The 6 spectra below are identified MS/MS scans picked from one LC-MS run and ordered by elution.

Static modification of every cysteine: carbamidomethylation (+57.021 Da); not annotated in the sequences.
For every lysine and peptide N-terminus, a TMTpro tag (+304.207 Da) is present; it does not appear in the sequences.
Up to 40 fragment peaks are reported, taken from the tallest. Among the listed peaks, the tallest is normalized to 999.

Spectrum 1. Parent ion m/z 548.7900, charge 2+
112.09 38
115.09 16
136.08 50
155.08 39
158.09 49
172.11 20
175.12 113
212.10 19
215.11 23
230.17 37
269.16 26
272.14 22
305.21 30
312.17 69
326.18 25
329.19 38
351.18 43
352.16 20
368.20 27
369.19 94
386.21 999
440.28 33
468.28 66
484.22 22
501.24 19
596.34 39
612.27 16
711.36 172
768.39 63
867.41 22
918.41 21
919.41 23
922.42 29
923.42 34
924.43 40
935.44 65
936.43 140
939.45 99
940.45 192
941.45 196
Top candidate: YQDGPGR (98%)
Modified residues: only the fixed ones
Molecular formula: C41[13C]7H74N12[15N]2O15
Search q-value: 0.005
Protein's organism: Homo sapiens
Residues the ladder does not order: P5-G6
Peak identities:
112.09 38 imm R-NH3
115.09 16 unassigned
136.08 50 imm Y
155.08 39 internal GP
158.09 49 y1-NH3
172.11 20 unassigned
175.12 113 y1
212.10 19 internal GPG
215.11 23 y2-NH3
230.17 37 unassigned
269.16 26 unassigned
272.14 22 unassigned
305.21 30 cleaved tag
312.17 69 y3-NH3
326.18 25 unassigned
329.19 38 y3
351.18 43 unassigned
352.16 20 unassigned
368.20 27 y4-H2O
369.19 94 y4-NH3
386.21 999 y4
440.28 33 a1
468.28 66 b1
484.22 22 y5-NH3
501.24 19 y5
596.34 39 b2
612.27 16 y6-NH3
711.36 172 b3
768.39 63 b4
867.41 22 unassigned
918.41 21 unassigned
919.41 23 unassigned
922.42 29 unassigned
923.42 34 unassigned
924.43 40 unassigned
935.44 65 unassigned
936.43 140 unassigned
939.45 99 unassigned
940.45 192 unassigned
941.45 196 unassigned

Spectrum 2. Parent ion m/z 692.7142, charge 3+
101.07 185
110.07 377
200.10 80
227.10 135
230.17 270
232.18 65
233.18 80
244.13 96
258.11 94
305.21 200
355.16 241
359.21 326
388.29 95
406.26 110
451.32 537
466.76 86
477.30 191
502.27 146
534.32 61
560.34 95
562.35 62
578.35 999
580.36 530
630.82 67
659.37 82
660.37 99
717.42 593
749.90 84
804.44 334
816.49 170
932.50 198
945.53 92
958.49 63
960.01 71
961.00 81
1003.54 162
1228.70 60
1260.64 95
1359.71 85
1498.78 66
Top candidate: TATPQ(+0.98)QAQEVHEK (95%)
Modified residues: deamidation on Q5
Molecular formula: C77[13C]14H148N20[15N]4O30
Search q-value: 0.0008
Protein's organism: Homo sapiens
Residues the ladder does not order: P4-Q5
Peak identities:
101.07 185 imm Q
110.07 377 imm H
200.10 80 internal QA
227.10 135 internal PQ(+0.98)
230.17 270 unassigned
232.18 65 unassigned
233.18 80 unassigned
244.13 96 unassigned
258.11 94 internal Q(+0.98)Q
305.21 200 cleaved tag
355.16 241 internal PQ(+0.98)Q
359.21 326 y3^2
388.29 95 unassigned
406.26 110 b1
451.32 537 y1
466.76 86 unassigned
477.30 191 b2
502.27 146 unassigned
534.32 61 unassigned
560.34 95 b3-H2O
562.35 62 y2-H2O
578.35 999 b3
580.36 530 y2
630.82 67 unassigned
659.37 82 unassigned
660.37 99 unassigned
717.42 593 y3
749.90 84 y10^2
804.44 334 b5
816.49 170 y4
932.50 198 b6
945.53 92 y5
958.49 63 unassigned
960.01 71 unassigned
961.00 81 unassigned
1003.54 162 b7
1228.70 60 unassigned
1260.64 95 b9
1359.71 85 b10
1498.78 66 y10

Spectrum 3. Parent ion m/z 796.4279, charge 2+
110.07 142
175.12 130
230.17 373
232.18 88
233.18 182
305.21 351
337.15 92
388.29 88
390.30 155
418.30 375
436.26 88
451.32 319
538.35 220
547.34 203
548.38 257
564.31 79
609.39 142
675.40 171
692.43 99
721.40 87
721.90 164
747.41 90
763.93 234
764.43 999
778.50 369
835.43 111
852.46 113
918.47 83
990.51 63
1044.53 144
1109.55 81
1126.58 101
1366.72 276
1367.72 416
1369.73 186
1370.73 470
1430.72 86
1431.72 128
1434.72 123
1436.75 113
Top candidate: LEQCM(+15.99)ASK as its M+1 isotope (99%)
Modified residues: oxidation on M5
Molecular formula: C54[13C]14H117N13[15N]4O21S2
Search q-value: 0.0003
Protein's organism: Homo sapiens
Residues the ladder does not order: none
Peak identities:
110.07 142 unassigned
175.12 130 unassigned
230.17 373 unassigned
232.18 88 unassigned
233.18 182 unassigned
305.21 351 cleaved tag
337.15 92 unassigned
388.29 88 unassigned
390.30 155 a1
418.30 375 b1
436.26 88 unassigned
451.32 319 y1
538.35 220 y2
547.34 203 b2
548.38 257 unassigned
564.31 79 unassigned
609.39 142 y3
675.40 171 b3
692.43 99 y4-CH4SO
721.40 87 unassigned
721.90 164 unassigned
747.41 90 unassigned
763.93 234 p-CH4SO^2
764.43 999 p-CH4SO^2 M+1
778.50 369 unassigned
835.43 111 b4
852.46 113 y5-CH4SO
918.47 83 b5-CH4SO
990.51 63 unassigned
1044.53 144 unassigned
1109.55 81 y7-CH4SO
1126.58 101 unassigned
1366.72 276 unassigned
1367.72 416 unassigned
1369.73 186 unassigned
1370.73 470 unassigned
1430.72 86 unassigned
1431.72 128 unassigned
1434.72 123 unassigned
1436.75 113 unassigned

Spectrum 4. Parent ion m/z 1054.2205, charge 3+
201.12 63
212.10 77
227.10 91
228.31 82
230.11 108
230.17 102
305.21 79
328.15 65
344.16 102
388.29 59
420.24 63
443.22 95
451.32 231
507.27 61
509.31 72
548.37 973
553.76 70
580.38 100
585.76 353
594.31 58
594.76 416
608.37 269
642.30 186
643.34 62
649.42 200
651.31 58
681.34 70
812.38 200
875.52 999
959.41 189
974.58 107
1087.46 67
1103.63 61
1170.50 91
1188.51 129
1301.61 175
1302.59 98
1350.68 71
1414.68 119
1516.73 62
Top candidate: DSSSMM(+15.99)QTLLTVTQNVEVPETPK as its M+1 isotope (95%)
Modified residues: oxidation on M6
Molecular formula: C122[13C]14H229N29[15N]4O47S2
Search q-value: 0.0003
Protein's organism: Homo sapiens
Residues the ladder does not order: T11-V16, P19-E20
Peak identities:
201.12 63 internal TV
212.10 77 internal QT-H2O
227.10 91 internal PE
228.31 82 unassigned
230.11 108 internal QT
230.17 102 unassigned
305.21 79 cleaved tag
328.15 65 internal PET
344.16 102 internal TQN
388.29 59 unassigned
420.24 63 b1
443.22 95 internal VTQN
451.32 231 y1
507.27 61 b2
509.31 72 unassigned
548.37 973 y2
553.76 70 unassigned
580.38 100 unassigned
585.76 353 unassigned
594.31 58 b3
594.76 416 unassigned
608.37 269 unassigned
642.30 186 unassigned
643.34 62 unassigned
649.42 200 y3
651.31 58 unassigned
681.34 70 b4
812.38 200 b5
875.52 999 y5
959.41 189 b6
974.58 107 y6
1087.46 67 b7
1103.63 61 y7
1170.50 91 b8-H2O
1188.51 129 b8
1301.61 175 b9
1302.59 98 unassigned
1350.68 71 b10-CH4SO
1414.68 119 b10
1516.73 62 unassigned

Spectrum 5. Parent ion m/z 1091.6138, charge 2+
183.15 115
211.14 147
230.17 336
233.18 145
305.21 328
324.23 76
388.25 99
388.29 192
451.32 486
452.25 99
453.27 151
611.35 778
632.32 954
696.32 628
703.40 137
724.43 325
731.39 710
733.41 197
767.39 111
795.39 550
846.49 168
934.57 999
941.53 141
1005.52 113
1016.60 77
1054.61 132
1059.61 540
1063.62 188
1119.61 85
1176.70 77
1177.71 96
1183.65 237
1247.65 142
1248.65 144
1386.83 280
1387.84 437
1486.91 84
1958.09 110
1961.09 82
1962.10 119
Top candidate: M(+15.99)EDVPLLEPLICK as its M+1 isotope (99%)
Modified residues: oxidation on M1
Molecular formula: C85[13C]14H167N17[15N]4O28S2
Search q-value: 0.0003
Protein's organism: Homo sapiens
Residues the ladder does not order: E2-D3, P5-L6, P9-L10
Peak identities:
183.15 115 internal PL-CO
211.14 147 internal PL
230.17 336 unassigned
233.18 145 unassigned
305.21 328 cleaved tag
324.23 76 internal PLL
388.25 99 unassigned
388.29 192 unassigned
451.32 486 y1
452.25 99 b1
453.27 151 internal PLLE
611.35 778 y2
632.32 954 b3-CH4SO
696.32 628 b3
703.40 137 unassigned
724.43 325 y3
731.39 710 b4-CH4SO
733.41 197 unassigned
767.39 111 a4
795.39 550 b4
846.49 168 unassigned
934.57 999 y5
941.53 141 b6-CH4SO
1005.52 113 b6
1016.60 77 unassigned
1054.61 132 b7-CH4SO
1059.61 540 unassigned
1063.62 188 y6
1119.61 85 unassigned
1176.70 77 y7
1177.71 96 y7 M+1
1183.65 237 b8-CH4SO
1247.65 142 b8
1248.65 144 b8 M+1
1386.83 280 y9
1387.84 437 y9 M+1
1486.91 84 unassigned
1958.09 110 unassigned
1961.09 82 unassigned
1962.10 119 unassigned

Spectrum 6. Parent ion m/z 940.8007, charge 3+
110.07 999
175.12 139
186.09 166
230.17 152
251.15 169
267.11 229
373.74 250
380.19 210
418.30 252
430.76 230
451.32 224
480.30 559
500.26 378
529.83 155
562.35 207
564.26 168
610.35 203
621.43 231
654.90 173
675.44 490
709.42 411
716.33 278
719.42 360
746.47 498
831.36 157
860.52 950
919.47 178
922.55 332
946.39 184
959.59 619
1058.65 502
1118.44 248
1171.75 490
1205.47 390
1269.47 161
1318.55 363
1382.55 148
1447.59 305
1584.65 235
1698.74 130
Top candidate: LSGLANVVLHELSGDDDTDQNM(+15.99)R as its M+1 isotope (99%)
Modified residues: oxidation on M22
Molecular formula: C110[13C]7H192N32[15N]2O44S
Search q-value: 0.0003
Protein's organism: Homo sapiens
Residues the ladder does not order: S2-G3, S13-D19, Q20-M22
Peak identities:
110.07 999 imm H
175.12 139 y1
186.09 166 internal AN
230.17 152 unassigned
251.15 169 internal LH
267.11 229 internal HE
373.74 250 unassigned
380.19 210 internal LHE
418.30 252 b1
430.76 230 unassigned
451.32 224 unassigned
480.30 559 unassigned
500.26 378 y4-CH4SO
529.83 155 unassigned
562.35 207 b3
564.26 168 y4
610.35 203 unassigned
621.43 231 unassigned
654.90 173 b10^2
675.44 490 b4
709.42 411 unassigned
716.33 278 y6-CH4SO
719.42 360 b11^2
746.47 498 b5
831.36 157 y7-CH4SO
860.52 950 b6
919.47 178 unassigned
922.55 332 unassigned
946.39 184 y8-CH4SO
959.59 619 b7
1058.65 502 b8
1118.44 248 y10-CH4SO
1171.75 490 b9
1205.47 390 y11-CH4SO
1269.47 161 y11
1318.55 363 y12-CH4SO
1382.55 148 y12
1447.59 305 y13-CH4SO
1584.65 235 y14-CH4SO
1698.74 130 unassigned

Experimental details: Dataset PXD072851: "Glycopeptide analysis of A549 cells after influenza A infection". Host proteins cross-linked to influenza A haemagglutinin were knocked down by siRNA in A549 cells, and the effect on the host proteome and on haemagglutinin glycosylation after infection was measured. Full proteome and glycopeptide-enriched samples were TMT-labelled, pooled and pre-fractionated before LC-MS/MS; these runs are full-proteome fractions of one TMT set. Digestion was done with trypsin. MS/MS fragmentation: HCD.